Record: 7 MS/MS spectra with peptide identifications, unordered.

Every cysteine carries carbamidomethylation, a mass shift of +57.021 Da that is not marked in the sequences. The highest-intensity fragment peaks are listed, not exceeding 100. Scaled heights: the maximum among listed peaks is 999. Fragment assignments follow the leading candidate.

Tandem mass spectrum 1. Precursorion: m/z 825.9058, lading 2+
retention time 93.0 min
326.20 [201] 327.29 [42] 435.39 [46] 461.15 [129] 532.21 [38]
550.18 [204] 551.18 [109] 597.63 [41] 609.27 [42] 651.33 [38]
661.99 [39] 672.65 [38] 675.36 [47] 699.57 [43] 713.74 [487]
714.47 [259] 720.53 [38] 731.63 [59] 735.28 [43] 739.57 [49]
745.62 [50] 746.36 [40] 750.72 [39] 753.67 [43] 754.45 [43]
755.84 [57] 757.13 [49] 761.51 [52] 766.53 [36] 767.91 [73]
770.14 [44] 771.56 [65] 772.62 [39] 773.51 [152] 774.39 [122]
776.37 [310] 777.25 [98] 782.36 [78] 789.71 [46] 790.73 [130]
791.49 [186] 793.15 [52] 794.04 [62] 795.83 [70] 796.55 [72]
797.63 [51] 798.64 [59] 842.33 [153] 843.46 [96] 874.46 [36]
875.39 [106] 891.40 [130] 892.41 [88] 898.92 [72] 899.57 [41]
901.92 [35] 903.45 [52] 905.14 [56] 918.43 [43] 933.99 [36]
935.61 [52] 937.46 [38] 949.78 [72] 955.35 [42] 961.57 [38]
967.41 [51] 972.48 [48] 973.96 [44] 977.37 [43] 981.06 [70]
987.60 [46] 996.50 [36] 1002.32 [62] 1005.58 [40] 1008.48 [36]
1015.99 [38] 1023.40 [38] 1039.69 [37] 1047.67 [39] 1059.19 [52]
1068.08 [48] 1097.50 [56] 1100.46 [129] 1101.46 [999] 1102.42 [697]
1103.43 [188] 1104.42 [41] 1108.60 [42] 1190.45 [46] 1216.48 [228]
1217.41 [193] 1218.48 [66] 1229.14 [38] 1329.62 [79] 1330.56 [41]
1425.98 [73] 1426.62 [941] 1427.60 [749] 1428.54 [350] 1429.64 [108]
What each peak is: y3 at 461.15 | y5 at 675.36 | y6 at 776.37 | y7 at 891.40 | y9 at 1101.46 | y10 at 1216.48 | y11 at 1329.62 | y12 at 1426.62 | y12 2+ at 713.74 | b5 at 550.18 | b8 at 875.39 | b11 at 1190.45 | y13-H2O 2+ at 773.51 | b5-H2O at 532.21 | y6 M+1 at 777.25 | y7 M+1 at 892.41 | y9 M+1 at 1102.42 | y10 M+1 at 1217.41 | y11 M+1 at 1330.56 | y12 M+1 at 1427.60
Best hit: SHPLDPIDTVDFER[Label:13C(6)15N(4)]
Confidence: confident, 99%
Modified residues: a heavy SILAC label on R14
Calculated mass: 1649.7925 Da
Error: +2.8 ppm
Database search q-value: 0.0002

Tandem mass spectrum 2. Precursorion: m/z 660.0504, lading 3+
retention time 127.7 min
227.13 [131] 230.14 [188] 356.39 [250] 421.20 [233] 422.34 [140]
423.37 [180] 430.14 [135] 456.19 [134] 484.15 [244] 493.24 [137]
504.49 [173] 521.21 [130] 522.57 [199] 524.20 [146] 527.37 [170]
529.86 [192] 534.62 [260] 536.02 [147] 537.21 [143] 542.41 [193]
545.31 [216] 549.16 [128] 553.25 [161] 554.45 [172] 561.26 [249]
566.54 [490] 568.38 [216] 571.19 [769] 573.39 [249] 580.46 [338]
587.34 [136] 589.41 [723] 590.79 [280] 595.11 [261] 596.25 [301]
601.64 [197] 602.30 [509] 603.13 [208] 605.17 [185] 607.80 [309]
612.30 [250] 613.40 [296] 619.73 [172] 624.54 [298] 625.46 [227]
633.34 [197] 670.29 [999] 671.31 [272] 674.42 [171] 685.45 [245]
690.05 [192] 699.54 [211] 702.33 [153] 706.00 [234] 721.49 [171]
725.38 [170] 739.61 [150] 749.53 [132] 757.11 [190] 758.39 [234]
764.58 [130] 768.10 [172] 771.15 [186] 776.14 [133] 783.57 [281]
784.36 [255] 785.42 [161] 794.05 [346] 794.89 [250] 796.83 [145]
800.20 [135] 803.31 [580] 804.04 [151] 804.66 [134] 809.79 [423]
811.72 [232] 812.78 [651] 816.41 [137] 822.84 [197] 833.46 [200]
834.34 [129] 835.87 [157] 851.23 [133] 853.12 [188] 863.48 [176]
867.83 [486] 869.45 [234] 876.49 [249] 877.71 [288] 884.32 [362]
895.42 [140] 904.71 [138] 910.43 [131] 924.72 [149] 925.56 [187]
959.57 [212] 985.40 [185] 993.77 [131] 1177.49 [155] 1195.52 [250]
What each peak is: y5 at 571.19 | y6 at 670.29 | y8 at 884.32 | y9 at 985.40 | y9 2+ at 493.24 | b2 at 227.13 | b11-H2O 2+ at 589.41 | y16 2+ or b8-H2O at 876.49 | b11 or y11-NH3 at 1195.52 | y6 M+1 at 671.31
Best hit: LLEPLVTQVTTLVNTNSK[Label:13C(6)15N(2)]
Confidence: confident, 99%
Modified residues: a heavy SILAC label on K18
Calculated mass: 1977.1238 Da
Error: +2.8 ppm
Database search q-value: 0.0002

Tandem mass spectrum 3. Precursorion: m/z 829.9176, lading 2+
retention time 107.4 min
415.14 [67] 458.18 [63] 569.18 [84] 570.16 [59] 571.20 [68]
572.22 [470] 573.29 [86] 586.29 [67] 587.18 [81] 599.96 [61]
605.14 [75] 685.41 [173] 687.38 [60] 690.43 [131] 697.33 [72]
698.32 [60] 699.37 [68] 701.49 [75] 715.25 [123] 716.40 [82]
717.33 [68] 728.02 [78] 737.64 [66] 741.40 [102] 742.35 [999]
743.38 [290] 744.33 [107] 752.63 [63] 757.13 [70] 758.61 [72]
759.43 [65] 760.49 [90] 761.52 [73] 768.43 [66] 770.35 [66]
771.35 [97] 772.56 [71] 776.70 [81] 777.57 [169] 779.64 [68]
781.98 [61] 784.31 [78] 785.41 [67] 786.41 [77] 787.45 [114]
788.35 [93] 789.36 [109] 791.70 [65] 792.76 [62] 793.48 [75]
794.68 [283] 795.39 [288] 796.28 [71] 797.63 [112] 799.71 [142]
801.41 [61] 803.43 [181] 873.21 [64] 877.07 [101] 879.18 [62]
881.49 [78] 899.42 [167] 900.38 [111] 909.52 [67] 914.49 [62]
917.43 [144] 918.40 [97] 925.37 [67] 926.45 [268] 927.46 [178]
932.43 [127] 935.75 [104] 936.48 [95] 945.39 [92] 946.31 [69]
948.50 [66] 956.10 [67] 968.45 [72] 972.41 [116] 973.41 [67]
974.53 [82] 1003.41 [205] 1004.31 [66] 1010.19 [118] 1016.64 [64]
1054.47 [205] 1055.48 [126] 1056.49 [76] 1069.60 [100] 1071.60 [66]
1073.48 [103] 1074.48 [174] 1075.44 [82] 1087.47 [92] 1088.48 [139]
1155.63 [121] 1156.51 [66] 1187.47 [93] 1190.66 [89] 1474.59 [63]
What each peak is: y3 at 458.18 | y4 at 572.22 | y5 at 685.41 | y6 at 742.35 | y8 at 926.45 | y9 at 1054.47 | y10 at 1155.63 | y14 2+ at 786.41 | b6 at 605.14 | b9 at 917.43 | b10 at 974.53 | b11 at 1087.47 | b14 at 1474.59 | y7-H2O at 795.39 | y8-NH3 at 909.52 | b4-H2O at 415.14 | b6-H2O at 587.18 | b7-H2O at 715.25 | b9-H2O at 899.42 | b11-H2O at 1069.60 | y4 M+1 at 573.29 | y6 M+1 at 743.38 | b9 M+1 at 918.40 | y8 M+1 at 927.46 | y9 M+1 at 1055.48 | y10 M+1 at 1156.51
Best hit: SVMDATQIAGLNCLR[Label:13C(6)15N(4)]
Confidence: confident, 99%
Modified residues: a heavy SILAC label on R15
Calculated mass: 1657.8155 Da
Error: +3.1 ppm
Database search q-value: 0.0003

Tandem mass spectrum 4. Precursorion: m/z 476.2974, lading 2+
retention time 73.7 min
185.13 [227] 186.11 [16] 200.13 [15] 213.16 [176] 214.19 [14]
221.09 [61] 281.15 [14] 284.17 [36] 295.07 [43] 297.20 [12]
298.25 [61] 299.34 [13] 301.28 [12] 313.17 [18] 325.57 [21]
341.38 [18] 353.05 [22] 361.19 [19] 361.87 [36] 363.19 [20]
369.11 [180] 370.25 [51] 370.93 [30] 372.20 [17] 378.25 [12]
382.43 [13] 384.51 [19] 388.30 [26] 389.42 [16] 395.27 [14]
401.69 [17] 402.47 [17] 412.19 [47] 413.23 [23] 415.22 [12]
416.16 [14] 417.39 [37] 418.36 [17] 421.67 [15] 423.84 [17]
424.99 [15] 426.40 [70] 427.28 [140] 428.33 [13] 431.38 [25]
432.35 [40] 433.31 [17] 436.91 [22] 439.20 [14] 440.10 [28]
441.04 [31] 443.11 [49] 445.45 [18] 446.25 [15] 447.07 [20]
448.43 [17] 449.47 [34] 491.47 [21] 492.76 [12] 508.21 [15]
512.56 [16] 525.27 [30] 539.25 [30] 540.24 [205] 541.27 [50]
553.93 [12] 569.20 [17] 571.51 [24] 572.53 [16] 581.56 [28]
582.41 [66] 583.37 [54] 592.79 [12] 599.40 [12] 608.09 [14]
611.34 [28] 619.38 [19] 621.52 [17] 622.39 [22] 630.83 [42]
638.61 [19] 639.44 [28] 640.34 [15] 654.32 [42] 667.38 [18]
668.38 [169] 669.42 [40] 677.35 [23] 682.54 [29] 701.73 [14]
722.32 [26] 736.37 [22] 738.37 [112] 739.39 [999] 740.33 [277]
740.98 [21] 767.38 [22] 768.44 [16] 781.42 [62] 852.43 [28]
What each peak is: y2 at 298.25 | y3 at 427.28 | y4 at 540.24 | y5 at 668.38 | y6 at 739.39 | y7 at 852.43 | b2 at 213.16 | b3 at 284.17 | b4 at 412.19 | b5 at 525.27 | b6 at 654.32 | b7 at 767.38 | y1 or a2 at 185.13 | y3 M+1 at 428.33 | y4 M+1 at 541.27 | y5 M+1 at 669.42 | y6 M+1 at 740.33
Best hit: VIAQLEIR[Label:13C(6)15N(4)]
Confidence: confident, 99%
Modified residues: a heavy SILAC label on R8
Calculated mass: 950.5788 Da
Error: +1.5 ppm
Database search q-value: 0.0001

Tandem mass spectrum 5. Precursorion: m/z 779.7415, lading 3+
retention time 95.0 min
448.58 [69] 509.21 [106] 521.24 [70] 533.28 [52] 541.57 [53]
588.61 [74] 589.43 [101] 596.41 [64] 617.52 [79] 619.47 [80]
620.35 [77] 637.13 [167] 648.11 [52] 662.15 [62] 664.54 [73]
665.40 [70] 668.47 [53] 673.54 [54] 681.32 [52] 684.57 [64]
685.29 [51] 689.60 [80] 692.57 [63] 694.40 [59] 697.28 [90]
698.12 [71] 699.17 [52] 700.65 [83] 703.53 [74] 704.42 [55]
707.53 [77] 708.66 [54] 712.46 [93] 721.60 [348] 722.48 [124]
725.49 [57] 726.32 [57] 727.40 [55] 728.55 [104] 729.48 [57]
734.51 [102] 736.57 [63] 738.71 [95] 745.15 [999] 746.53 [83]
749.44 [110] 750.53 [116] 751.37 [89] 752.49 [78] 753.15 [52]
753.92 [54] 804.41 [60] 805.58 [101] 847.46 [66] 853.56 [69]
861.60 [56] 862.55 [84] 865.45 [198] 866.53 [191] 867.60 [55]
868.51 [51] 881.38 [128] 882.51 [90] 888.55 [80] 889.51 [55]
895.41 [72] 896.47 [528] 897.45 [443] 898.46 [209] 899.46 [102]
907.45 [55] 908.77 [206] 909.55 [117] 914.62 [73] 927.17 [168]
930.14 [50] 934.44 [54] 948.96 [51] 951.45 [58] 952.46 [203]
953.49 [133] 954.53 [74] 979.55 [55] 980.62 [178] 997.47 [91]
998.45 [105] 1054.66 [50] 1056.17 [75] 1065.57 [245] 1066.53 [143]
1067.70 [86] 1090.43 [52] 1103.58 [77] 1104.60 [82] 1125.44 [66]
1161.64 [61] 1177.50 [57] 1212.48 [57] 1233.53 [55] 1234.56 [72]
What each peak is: y6 at 728.55 | y8 at 896.47 | y9 at 997.47 | y11 2+ at 637.13 | b6 at 734.51 | b7 at 881.38 | b8 at 952.46 | b9 at 1065.57 | b10 at 1212.48 | b12 2+ at 721.60 | b14 2+ at 805.58 | b12-H2O 2+ at 712.46 | y6 M+1 at 729.48 | b7 M+1 at 882.51 | b8 M+1 at 953.49 | b9 M+1 at 1066.53
Best hit: LVTR[Label:13C(6)]EEFAIM[Oxidation]QTPAGELYDK[Label:2H(4)]
Confidence: confident, 99%
Modified residues: a heavy SILAC label on R4, oxidation on M10 and a SILAC label on K20
Calculated mass: 2336.1967 Da
Error: +2.5 ppm
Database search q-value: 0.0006

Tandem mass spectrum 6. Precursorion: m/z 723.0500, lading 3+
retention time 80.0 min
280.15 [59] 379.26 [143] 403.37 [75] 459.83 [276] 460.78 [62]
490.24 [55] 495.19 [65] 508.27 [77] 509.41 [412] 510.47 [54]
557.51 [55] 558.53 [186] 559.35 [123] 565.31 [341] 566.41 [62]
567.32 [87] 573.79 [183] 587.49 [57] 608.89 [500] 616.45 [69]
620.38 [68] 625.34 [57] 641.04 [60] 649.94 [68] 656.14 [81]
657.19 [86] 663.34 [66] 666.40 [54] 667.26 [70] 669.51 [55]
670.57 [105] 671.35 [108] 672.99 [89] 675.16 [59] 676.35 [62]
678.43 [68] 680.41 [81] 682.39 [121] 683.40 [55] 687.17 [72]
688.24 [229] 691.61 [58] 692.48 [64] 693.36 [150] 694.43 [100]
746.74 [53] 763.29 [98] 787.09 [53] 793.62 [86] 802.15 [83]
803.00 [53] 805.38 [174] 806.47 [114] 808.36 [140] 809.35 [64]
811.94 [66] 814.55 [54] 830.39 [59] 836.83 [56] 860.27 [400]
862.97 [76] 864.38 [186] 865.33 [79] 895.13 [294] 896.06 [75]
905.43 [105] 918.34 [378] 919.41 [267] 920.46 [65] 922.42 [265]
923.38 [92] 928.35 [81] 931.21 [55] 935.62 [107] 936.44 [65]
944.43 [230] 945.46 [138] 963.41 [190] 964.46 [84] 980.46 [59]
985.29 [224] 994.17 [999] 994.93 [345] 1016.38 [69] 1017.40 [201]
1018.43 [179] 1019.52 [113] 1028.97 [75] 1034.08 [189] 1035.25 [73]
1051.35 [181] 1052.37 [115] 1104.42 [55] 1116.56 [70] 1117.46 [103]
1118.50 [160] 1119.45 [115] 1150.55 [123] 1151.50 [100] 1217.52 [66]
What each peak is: y2 at 280.15 | y3 at 379.26 | y4 at 508.27 | y5 at 565.31 | y6 at 693.36 | y7 at 808.36 | y8 at 922.42 | y9 at 1051.35 | y10 at 1150.55 | y11 2+ at 625.34 | y15 2+ at 860.27 | b7 at 805.38 | b8 at 918.34 | b8 2+ at 459.83 | b9 2+ at 509.41 | b10 at 1116.56 | b12 2+ at 680.41 | b14 2+ at 802.15 | b15 2+ at 830.39 | b16 2+ at 895.13 | b17 2+ at 944.43 | b18 2+ at 994.17 | y4-H2O at 490.24 | y6-NH3 at 676.35 | y8-NH3 at 905.43 | y12-H2O 2+ at 672.99 | b6-H2O at 688.24 | b12-H2O 2+ at 671.35 | b17-H2O 2+ at 935.62 | y5 M+1 at 566.41 | b7 M+1 at 806.47 | y7 M+1 at 809.35 | b8 M+1 at 919.41 | y8 M+1 at 923.38 | y9 M+1 at 1052.37 | y10 M+1 at 1151.50
Best hit: M[Oxidation]AK[Label:2H(4)]PEEVLVVENDQGEVVR[Label:13C(6)]
Confidence: confident, 99%
Modified residues: oxidation on M1, a SILAC label on K3 and a heavy SILAC label on R19
Calculated mass: 2166.1236 Da
Error: +2.1 ppm
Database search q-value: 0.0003

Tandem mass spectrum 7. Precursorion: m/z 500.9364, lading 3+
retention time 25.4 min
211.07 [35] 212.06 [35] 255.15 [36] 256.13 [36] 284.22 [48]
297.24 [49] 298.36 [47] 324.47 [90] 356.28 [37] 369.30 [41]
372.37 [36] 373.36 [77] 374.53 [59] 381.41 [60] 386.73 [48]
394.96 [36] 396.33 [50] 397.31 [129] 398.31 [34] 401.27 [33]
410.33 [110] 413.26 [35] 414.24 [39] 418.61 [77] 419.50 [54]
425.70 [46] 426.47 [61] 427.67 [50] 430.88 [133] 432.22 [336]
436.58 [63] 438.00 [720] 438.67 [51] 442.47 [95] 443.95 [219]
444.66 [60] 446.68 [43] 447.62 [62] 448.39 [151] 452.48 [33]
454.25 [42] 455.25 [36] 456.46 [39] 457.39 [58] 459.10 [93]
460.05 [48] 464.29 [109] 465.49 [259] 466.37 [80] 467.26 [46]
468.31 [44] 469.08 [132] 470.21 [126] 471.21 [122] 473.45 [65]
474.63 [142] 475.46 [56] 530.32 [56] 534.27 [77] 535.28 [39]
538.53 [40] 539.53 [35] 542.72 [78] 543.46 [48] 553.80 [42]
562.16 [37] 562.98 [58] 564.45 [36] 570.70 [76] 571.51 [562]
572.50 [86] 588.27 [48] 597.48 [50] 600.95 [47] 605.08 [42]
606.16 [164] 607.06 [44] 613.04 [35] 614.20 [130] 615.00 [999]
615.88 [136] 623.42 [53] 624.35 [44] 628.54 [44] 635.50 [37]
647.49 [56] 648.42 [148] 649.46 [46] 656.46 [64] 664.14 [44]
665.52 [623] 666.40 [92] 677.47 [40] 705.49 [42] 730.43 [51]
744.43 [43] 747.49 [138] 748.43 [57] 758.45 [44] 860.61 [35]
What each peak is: y2 at 284.22 | y3 at 397.31 | y5 at 648.42 | y6 at 747.49 | y7 at 860.61 | y7 2+ at 430.88 | y10 2+ at 571.51 | y11 2+ at 615.00 | y11 3+ at 410.33 | y12 2+ at 665.52 | y12 3+ at 443.95 | y3 M+1 at 398.31 | y5 M+1 at 649.46 | y6 M+1 at 748.43
Best hit: GNTSGSHIVNHLVR[Label:13C(6)15N(4)]
Confidence: confident, 99%
Modified residues: a heavy SILAC label on R14
Calculated mass: 1499.7832 Da
Error: +2.7 ppm
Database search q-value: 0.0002

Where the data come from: Taxon: Homo sapiens. Sample details: strain: RPE-1; material: cell lysate; extract: GFP nanotrap immunoprecipitation; silac channels: GFP (light), GFP-SNX3 (medium), GFP-SNX12 (heavy). The sample was digested using trypsin. Spectra from LTQ Orbitrap Velos, fragmentation method CID. Fragment m/z values are accurate only to about 0.5.